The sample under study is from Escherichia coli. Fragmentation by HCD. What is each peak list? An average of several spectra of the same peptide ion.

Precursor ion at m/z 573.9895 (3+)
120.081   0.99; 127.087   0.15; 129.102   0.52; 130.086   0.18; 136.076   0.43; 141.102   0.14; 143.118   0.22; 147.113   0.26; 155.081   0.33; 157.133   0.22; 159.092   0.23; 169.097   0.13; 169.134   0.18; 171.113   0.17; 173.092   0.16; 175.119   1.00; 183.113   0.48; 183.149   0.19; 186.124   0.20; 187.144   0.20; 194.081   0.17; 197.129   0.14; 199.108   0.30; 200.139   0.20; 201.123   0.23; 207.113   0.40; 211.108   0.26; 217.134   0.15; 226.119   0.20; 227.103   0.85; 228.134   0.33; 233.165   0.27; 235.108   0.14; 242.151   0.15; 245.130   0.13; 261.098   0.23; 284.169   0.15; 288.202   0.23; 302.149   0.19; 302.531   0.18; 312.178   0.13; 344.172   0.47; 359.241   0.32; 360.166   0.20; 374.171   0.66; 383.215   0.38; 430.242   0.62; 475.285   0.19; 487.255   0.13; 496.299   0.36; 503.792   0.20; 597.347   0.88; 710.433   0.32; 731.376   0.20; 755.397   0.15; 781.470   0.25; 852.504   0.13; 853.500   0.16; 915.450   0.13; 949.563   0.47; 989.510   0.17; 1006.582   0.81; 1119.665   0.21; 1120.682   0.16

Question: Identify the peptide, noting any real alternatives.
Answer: LNPEFIGPAAITLAHR
Probability correct: 99%

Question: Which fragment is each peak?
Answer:
m/z 120.081: immonium F
m/z 175.119: y1
m/z 200.139: a2
m/z 211.108: b2-NH3
m/z 226.119: int. GPA
m/z 228.134: b2
m/z 312.178: y2
m/z 374.171: int. PEF
m/z 383.215: y3
m/z 475.285: y9++
m/z 487.255: int. PEFI
m/z 496.299: y4
m/z 503.792: y10++
m/z 597.347: y5
m/z 710.433: y6
m/z 781.470: y7
m/z 852.504: y8
m/z 949.563: y9
m/z 1006.582: y10
m/z 1119.665: y11
m/z 1120.682: y11 iso1

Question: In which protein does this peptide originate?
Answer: Fumarate reductase iron-sulfur subunit (frdB, P0AC47), residues 164 to 179.

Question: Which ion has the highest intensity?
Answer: The signal at m/z 175.119 is annotated y1: the last residue (R), charge 1+.

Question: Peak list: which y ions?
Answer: y1, y2, y3, y4, y5, y6, y7, y8, y9, y10 and y11.